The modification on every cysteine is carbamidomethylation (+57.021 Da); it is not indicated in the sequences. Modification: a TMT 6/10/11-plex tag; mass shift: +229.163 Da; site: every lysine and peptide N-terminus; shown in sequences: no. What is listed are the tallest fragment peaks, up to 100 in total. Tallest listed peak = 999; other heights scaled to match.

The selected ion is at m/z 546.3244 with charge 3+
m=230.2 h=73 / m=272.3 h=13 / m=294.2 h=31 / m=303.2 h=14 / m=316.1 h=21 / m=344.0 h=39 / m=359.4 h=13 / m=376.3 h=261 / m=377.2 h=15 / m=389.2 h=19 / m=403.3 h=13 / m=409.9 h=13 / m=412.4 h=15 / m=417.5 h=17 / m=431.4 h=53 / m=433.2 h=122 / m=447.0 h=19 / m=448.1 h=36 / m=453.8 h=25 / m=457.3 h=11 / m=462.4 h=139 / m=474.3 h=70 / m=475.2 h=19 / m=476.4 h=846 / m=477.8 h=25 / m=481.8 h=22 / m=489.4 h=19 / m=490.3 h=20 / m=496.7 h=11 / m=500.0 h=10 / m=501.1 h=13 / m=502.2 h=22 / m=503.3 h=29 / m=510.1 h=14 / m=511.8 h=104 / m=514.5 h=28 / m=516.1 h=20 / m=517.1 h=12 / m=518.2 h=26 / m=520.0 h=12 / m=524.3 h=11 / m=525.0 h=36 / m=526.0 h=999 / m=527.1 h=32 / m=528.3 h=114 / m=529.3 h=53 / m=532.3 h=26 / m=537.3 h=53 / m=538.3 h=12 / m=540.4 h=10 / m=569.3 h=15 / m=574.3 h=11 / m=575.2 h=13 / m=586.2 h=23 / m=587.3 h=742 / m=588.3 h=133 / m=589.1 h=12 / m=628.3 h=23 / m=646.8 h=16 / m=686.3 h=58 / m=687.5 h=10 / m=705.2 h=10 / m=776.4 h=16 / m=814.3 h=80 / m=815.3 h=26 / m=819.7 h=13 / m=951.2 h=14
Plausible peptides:
1) DLGIWHVPNK (confident)
Modified residues: only the fixed ones | Chemical formula: C71[13C]8H123N17[15N]2O18 | Calculated monoisotopic mass: 1635.9503 Da | Explained intensity: 67% | Cleavages seen: 5 of 9 | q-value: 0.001
Fragment assignments:
mz,ion
294.2,y3 2+
376.3,y1
377.2,y1 M+1
476.4,b6 2+
526.0,b7 2+
587.3,y3
588.3,y3 M+1
628.3,b4
686.3,y4
687.5,y4 M+1
814.3,b5
815.3,b5 M+1

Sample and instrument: The sample material stems from Homo sapiens. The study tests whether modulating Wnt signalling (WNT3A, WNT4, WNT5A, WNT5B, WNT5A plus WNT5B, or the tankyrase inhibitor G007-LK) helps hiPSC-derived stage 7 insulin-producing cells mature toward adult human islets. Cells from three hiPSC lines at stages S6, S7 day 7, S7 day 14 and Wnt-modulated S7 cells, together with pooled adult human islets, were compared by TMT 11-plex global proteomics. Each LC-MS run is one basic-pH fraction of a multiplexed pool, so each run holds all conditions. Experimental condition: run type: fraction series; material: hiPSC-derived pancreatic endocrine cells and adult pancreatic islets (mixed in TMT pool); extract: basic pH reversed-phase peptide fraction. Protein cleavage by trypsin. Instrument and fragmentation method: Orbitrap Fusion, CID. Fragment tolerance: 0.5 m/z.